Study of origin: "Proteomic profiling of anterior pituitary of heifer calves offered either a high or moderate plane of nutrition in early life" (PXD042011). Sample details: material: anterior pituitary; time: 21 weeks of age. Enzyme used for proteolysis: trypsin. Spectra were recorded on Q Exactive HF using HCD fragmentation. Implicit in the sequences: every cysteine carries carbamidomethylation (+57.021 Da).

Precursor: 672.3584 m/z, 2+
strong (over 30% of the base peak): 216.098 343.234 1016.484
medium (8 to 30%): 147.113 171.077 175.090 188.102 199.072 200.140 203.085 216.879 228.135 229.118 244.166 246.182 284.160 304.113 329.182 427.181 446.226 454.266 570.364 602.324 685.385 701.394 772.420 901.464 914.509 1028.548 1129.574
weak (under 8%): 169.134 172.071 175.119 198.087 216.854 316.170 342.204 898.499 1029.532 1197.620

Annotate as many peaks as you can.
147.113 y1, 446.226 y4, 602.324 y5, 701.394 y6, 914.509 y8, 1028.548 y9, 203.085 b2, 316.170 b3, 898.499 b8, 1197.620 b11, 175.090 a2

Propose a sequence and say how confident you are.
AMLNNVVRPSDK (near certain, 99%)